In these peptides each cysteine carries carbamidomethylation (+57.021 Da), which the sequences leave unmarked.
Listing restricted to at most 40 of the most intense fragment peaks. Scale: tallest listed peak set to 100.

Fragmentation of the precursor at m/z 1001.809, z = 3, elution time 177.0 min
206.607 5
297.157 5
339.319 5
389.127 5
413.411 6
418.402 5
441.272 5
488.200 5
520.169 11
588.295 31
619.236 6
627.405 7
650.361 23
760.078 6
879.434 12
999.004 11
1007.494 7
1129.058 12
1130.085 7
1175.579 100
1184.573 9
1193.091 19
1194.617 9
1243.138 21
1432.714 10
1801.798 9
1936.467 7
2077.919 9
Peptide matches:
  DASDMVQFINSILDGTVPAQGGDSIFQR plus a sodium ion in place of a proton (+21.982 Da), site not determined (prob. 40%)
Peak annotations: 650.36 is y5, 879.43 is y8, 1007.49 is y9, 1175.58 is y11, 588.30 is y11++, 1432.71 is y14, 999.00 is y19++, 1129.06 is y21++, 1193.09 is y22++, 389.13 is b4, 520.17 is b5, 619.24 is b6, 1184.57 is y22-NH3++, 297.16 is int(PAQ)

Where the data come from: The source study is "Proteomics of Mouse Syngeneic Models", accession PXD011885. Taxonomy: Mus musculus. Lysis in 100 mM sodium carbonate; 20,000 g pellet as membrane fraction solubilised in RIPA; FASP digestion with trypsin/LysC; nano-LC C18 EASY-Spray column on Q Exactive, label-free (LFQ). The proteins had been digested by trypsin. Peptides were fragmented with HCD and the spectra were recorded on Q Exactive.